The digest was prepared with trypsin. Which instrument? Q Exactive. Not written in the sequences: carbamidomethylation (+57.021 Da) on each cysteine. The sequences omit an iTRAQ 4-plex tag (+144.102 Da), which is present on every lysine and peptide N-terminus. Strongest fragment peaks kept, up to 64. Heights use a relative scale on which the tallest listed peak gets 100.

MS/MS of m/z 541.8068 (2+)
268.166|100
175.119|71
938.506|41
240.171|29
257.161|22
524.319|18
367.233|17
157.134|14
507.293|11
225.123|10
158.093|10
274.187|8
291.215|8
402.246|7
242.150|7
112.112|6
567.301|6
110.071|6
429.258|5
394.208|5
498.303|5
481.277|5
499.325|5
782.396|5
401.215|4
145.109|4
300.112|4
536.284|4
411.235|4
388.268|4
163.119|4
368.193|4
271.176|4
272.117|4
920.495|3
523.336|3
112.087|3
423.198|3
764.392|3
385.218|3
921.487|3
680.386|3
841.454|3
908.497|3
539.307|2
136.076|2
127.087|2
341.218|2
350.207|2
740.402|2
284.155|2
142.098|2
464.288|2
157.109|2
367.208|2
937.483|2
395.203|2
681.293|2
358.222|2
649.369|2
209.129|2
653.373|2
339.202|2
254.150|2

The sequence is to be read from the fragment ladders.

Precursor (2+) at m/z 541.8068: neutral mass 1081.599 Da.

For the y series, read from the C-terminus and start from water plus a proton (19.018):
y1 175.119: +156.101 = R
y? 653.373: +478.254 = an open gap
y? 740.402: +87.029 = S
y? 841.454: +101.052 = T
Delta mass, final y ion to intact peptide (MH+): 241.15 = P with the terminal +144.10

From a start of one proton (1.007), the b ions read from the N-terminal end:
b? 567.301: +566.294 = an open gap
b? 680.386: +113.085 = L/I
b? 908.497: +228.111 = a gap consistent with D + L/I, or E + V, or M + P
End of the b ladder to MH+ - H2O: 156.10 = R

Given the precursor mass, the b ion at 567.301 and the y ion at 653.373 break bonds that are 137.06 apart: H

Combined: PTSHL{228.111}R. These steps give only the mass of each gap. I and L are not distinguished.

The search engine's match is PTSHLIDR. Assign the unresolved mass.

ID weighs 228.111, for the gap of 228.111.
Peptide mass: 1081.600 Da (calculated).

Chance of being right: 0.99
Fragment ions: 175.119 = y1 | 158.093 = y1-NH3 | 402.246 = a3 | 567.301 = b4 | 110.071 = imm. H | 498.303 = y4-H2O | 145.109 = cleaved tag | 112.087 = imm. R-NH3 | 385.218 = y3-H2O | 680.386 = b5 | 841.454 = y7 | 908.497 = b7 | 539.307 = a4 | 740.402 = y6 | 284.155 = b4++ | 157.109 = y1-H2O | 653.373 = y5